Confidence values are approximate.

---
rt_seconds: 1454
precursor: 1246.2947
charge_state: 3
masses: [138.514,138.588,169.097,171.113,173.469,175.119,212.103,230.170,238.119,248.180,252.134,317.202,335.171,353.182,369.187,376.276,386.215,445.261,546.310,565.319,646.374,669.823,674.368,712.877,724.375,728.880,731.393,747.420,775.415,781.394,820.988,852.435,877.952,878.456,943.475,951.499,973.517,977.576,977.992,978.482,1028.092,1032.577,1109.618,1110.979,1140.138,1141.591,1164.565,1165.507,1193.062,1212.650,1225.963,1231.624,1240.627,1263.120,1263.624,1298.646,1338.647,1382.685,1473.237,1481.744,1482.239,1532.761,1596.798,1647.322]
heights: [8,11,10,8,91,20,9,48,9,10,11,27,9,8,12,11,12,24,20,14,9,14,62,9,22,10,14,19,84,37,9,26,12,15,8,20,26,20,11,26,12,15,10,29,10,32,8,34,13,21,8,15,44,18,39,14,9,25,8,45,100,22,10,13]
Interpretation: (+229.16)-SQTQTPTPAAPTATAEAEVAETGRPASAVMQAPNR (very likely)
Formula: C153[13C]4H259N46[15N]O56S | Calculated mass: 3735.8689 Da | Precursor mass error: -1.8 ppm | Intensity explained: 50% | Backbone bonds with an ion: 12 of 34 | Protein: NADH-ubiquinone oxidoreductase-like protein (CTHT_0026400, G0S6J1) | Organism: Chaetomium thermophilum | Measured neutral mass: 3735.862 Da | Cleavage: one end was not made by the enzyme
Annotation: 175.119 -> y1+; 230.170 -> tag ion; 317.202 -> b1+; 369.187 -> y3-NH3+; 386.215 -> y3+; 445.261 -> b2+; 546.310 -> b3+; 646.374 -> a4+; 674.368 -> b4+; 747.420 -> a5+; 775.415 -> b5+; 877.952 -> y17++; 878.456 -> y17++ M+1; 973.517 -> b7+; 977.992 -> y19++; 1212.650 -> b10+; 1240.627 -> prec-NH3+++; 1263.120 -> y25++; 1263.624 -> y25++ M+1; 1298.646 -> b24++; 1473.237 -> y30-NH3++; 1481.744 -> y30++; 1482.239 -> y30++ M+1

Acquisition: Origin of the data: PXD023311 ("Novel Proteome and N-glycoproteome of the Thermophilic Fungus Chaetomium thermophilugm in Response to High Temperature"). Organism: Thermochaetoides thermophila. Sample conditions: strain: CGMCC 3.17990; material: mycelium; medium: CCM medium; time: 3 days growth; temperature: 30, 50 and 55 °C mixed in one TMT set; fraction: 4. The protein sample was treated with trypsin for digestion. Acquisition: HCD on Q Exactive Plus.